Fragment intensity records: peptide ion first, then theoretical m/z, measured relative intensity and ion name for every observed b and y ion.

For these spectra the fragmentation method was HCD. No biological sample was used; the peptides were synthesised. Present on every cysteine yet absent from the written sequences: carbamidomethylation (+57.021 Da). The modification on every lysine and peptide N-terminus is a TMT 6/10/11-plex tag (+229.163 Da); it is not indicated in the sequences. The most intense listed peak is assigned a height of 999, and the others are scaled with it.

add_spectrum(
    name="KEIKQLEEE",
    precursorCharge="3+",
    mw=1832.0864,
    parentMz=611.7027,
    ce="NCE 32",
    masses=[148.060, 277.103, 294.218, 358.739, 406.146, 415.281, 587.428, 593.910, 647.288, 657.939, 714.481, 716.471, 779.003, 843.524, 1004.546, 1117.630, 1246.673],
    heights=[344, 103, 413, 999, 34, 379, 103, 517, 34, 413, 276, 103, 344, 103, 138, 103, 103],
    label=["y1", "y2", "b1^2", "b2^2", "y3", "b3^2", "b1", "b4^2", "y5", "b5^2", "b6^2", "b2", "b7^2", "b8^2", "y6", "y7", "y8"]
)

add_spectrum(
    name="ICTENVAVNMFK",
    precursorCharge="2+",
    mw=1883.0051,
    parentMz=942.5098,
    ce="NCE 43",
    masses=[343.254, 376.276, 503.285, 523.344, 576.326, 604.333, 654.385, 733.375, 768.428, 847.418, 867.496, 938.533, 946.487, 1017.524, 1037.602, 1116.592, 1151.644, 1230.635, 1361.675],
    heights=[799, 739, 509, 390, 190, 250, 240, 490, 270, 999, 140, 150, 420, 370, 30, 110, 30, 90, 20],
    label=["b1", "y1", "b2", "y2", "y8^2", "b3", "y3", "b4", "y4", "b5", "y5", "y6", "b6", "b7", "y7", "b8", "y8", "b9", "b10"]
)

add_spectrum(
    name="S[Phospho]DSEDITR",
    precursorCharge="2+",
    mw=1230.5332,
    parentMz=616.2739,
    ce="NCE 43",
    masses=[175.119, 276.167, 389.251, 397.169, 504.278, 512.195, 720.352, 835.379, 843.297],
    heights=[999, 180, 829, 60, 200, 60, 380, 50, 210],
    label=["y1", "y2", "y3", "b1", "y4", "b2", "y6", "y7", "b5"]
)

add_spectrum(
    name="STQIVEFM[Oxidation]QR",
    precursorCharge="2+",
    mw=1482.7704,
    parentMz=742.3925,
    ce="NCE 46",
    masses=[175.119, 303.178, 317.202, 418.250, 546.308, 659.393, 758.461, 887.504, 1034.572],
    heights=[420, 140, 220, 270, 999, 649, 260, 200, 20],
    label=["y1", "y2", "b1", "b2", "b3", "b4", "b5", "b6", "b7"]
)

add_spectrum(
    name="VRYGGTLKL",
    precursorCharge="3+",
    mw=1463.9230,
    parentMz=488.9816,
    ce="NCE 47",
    masses=[132.102, 243.174, 329.239, 353.216, 381.727, 432.250, 485.340, 488.793, 489.360, 568.853, 602.444, 703.492, 705.424, 760.513, 762.446, 817.534, 863.494, 976.578, 980.598],
    heights=[123, 333, 666, 25, 49, 160, 111, 123, 999, 49, 234, 62, 37, 62, 49, 99, 160, 234, 74],
    label=["y1", "b2^2", "b1", "b4^2", "b5^2", "b6^2", "b2", "b7^2", "y2", "y8^2", "y3", "y4", "b4", "y5", "b5", "y6", "b6", "b7", "y7"]
)

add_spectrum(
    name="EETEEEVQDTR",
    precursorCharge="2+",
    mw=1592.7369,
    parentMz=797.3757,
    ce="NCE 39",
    masses=[175.119, 276.167, 359.213, 391.194, 488.255, 519.252, 589.303, 618.321, 718.346, 747.363, 847.388, 876.406, 976.431, 1005.448, 1075.499, 1106.496, 1203.558, 1235.539, 1318.585],
    heights=[120, 999, 110, 20, 90, 10, 50, 50, 80, 30, 90, 30, 150, 10, 50, 30, 20, 30, 80],
    label=["y1", "y2", "b1", "y3", "b2", "y4", "b3", "y5", "b4", "y6", "b5", "y7", "b6", "y8", "b7", "y9", "b8", "y10", "b9"]
)

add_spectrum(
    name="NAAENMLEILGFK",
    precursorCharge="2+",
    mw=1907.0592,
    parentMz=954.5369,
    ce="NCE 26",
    masses=[344.213, 376.276, 415.250, 486.287, 523.344, 580.366, 615.330, 693.450, 729.373, 806.534, 860.413, 935.576, 973.497, 1048.660, 1102.540, 1179.701, 1215.624, 1293.744, 1328.708, 1422.786, 1493.823, 1532.798, 1564.861],
    heights=[300, 579, 350, 340, 260, 999, 420, 589, 230, 440, 310, 320, 380, 280, 549, 130, 490, 310, 639, 210, 220, 240, 160],
    label=["b1", "y1", "b2", "b3", "y2", "y3", "b4", "y4", "b5", "y5", "b6", "y6", "b7", "y7", "b8", "y8", "b9", "y9", "b10", "y10", "y11", "b12", "y12"]
)

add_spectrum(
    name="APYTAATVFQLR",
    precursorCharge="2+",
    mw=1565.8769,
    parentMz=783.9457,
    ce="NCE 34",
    masses=[175.119, 288.203, 301.207, 398.260, 416.262, 561.323, 563.330, 633.846, 662.371, 733.408, 763.446, 804.445, 834.483, 905.493, 1004.561, 1006.568, 1151.630, 1169.631, 1266.684, 1279.688, 1392.772],
    heights=[150, 20, 999, 30, 20, 50, 40, 30, 70, 60, 70, 60, 70, 140, 60, 100, 40, 40, 689, 30, 20],
    label=["y1", "y2", "b1", "b2", "y3", "b3", "y4", "y11^2", "b4", "b5", "y6", "b6", "y7", "b7", "b8", "y9", "b9", "y10", "y11", "b10", "b11"]
)

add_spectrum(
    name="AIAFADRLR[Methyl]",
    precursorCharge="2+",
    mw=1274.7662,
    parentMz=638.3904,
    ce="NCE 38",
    masses=[189.135, 301.207, 302.219, 414.291, 458.320, 485.328, 487.785, 488.290, 544.327, 573.347, 632.397, 644.384, 703.434, 791.452, 818.461, 862.489, 974.562, 975.573],
    heights=[999, 969, 200, 589, 909, 509, 230, 160, 270, 60, 350, 50, 240, 70, 799, 110, 100, 140],
    label=["y1", "b1", "y2", "b2", "y3", "b3", "b7^2", "y8^2", "b8^2", "y4", "b4", "y5", "b5", "y6", "b6", "y7", "b7", "y8"]
)